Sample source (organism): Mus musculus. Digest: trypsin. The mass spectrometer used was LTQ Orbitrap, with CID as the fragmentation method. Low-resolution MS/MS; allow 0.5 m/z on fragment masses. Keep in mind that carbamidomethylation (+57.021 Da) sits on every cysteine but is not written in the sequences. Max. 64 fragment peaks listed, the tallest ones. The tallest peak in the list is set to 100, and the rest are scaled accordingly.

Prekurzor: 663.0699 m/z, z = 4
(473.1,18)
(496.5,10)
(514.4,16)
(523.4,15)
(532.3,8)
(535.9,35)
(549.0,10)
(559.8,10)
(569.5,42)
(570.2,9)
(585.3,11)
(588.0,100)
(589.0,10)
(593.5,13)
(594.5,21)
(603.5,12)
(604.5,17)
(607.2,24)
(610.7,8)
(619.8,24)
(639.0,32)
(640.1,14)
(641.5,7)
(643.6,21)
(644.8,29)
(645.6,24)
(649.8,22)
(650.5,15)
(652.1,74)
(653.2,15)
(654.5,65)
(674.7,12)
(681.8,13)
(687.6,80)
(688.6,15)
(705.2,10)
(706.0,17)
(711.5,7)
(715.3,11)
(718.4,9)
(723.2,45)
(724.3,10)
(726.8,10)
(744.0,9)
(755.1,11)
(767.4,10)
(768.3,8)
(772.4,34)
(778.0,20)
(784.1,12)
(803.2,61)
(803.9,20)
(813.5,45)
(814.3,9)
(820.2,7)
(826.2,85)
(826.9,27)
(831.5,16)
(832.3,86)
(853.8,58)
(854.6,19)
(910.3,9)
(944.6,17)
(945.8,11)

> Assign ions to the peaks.
y11²⁺ 588.0; y12²⁺ 652.1; y14²⁺ 723.2; y15²⁺ 803.2; y15³⁺ 535.9; y16²⁺ 853.8; y16³⁺ 569.5; y20³⁺ 711.5; b8 718.4; b9 831.5; b10 944.6; b13²⁺ 639.0; y13²⁺ or y19³⁺ 687.6; b10 13C 945.8

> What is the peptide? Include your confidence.
  GVGSSMAQLLTCAAQGNEHYTGVAAR: 0.99

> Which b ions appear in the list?
b8, b9, b10 and b13.

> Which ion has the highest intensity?
The peak at m/z 588.0 comes from y11²⁺, that is, the last 11 residues (GNEHYTGVAAR), charge 2+.

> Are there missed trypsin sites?
The peptide contains none.

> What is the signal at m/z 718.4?
The peak at m/z 718.4 is assigned to b8, which represents the first 8 residues (GVGSSMAQ), charge 1+.